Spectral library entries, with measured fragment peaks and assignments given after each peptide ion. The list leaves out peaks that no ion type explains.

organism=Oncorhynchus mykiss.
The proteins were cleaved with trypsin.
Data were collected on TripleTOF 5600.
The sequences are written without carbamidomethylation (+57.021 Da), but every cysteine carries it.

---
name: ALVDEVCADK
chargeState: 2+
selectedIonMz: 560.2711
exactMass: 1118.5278
ms2:
  213.159: 2  # internal LV
  215.103: 6  # internal VD
  232.075: 2  # internal CA
  260.103: 3  # internal VC
  333.176: 6  # y3
  347.101: 6  # internal CAD
  468.205: 4  # y8++
  493.206: 22  # y4
  592.275: 19  # y5
  721.318: 22  # y6
  836.345: 100  # y7
  917.401: 2  # y8-H2O
  935.414: 98  # y8
Confidence: 99%

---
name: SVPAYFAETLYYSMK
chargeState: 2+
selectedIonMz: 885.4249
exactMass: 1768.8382
ms2:
  332.160: 70  # internal PAY
  365.181: 39  # y3
  382.179: 24  # internal AYF
  528.250: 46  # y4
  691.306: 41  # y5
  905.446: 50  # y7
  1034.487: 36  # y8
  1105.527: 100  # y9
  1252.597: 91  # y10
  1415.637: 68  # y11
  1486.713: 24  # y12
  1583.730: 32  # y13
Confidence: 99%